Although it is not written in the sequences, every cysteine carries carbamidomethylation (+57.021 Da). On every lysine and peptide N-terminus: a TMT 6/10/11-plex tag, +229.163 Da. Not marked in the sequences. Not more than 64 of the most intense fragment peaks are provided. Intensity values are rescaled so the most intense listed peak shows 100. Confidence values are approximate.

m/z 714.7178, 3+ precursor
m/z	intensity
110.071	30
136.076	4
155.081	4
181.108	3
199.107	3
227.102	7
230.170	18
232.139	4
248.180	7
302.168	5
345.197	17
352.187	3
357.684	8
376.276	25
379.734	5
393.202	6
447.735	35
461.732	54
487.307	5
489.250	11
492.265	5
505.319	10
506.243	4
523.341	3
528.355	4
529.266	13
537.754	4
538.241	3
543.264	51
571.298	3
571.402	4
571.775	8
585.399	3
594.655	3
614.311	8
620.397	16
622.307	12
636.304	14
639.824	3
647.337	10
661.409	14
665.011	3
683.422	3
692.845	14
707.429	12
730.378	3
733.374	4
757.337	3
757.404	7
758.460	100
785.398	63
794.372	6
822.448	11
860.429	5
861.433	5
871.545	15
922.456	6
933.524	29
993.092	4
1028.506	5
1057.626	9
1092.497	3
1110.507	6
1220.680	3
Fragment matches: y5+ at 758.46; b6+ at 785.40; b7++ at 461.73; b8++ at 543.26; imm(H) at 110.07; y1+ at 376.28; tag ion at 230.17; b1+ at 345.20; y6+ at 871.55; b9++ at 636.30; b10++ at 692.85; y4+ at 661.41; b3+ at 489.25; y2+ at 505.32; y7+ at 1057.63; a6+ at 757.40; b7+ at 922.46; y5++ at 379.73; y2-H2O+ at 487.31; internal PG at 155.08; imm(Y) at 136.08; y8+ at 1220.68
Best hit: N(deam)GSPQAHYWLPGVEK
Conf.: near certain, 99%
Other possibilities: none close
Chemical formula: C93[13C]8H150N22[15N]2O27; Monoisotopic mass: 2141.1311 Da; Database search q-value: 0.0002; Observed mass: 2141.132 Da

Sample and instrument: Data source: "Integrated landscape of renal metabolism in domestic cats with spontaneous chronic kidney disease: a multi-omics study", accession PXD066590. Taxon: Felis catus. Sample conditions: material: kidney medulla. Enzyme used for proteolysis: trypsin. For these measurements the instrument was Orbitrap Fusion Lumos.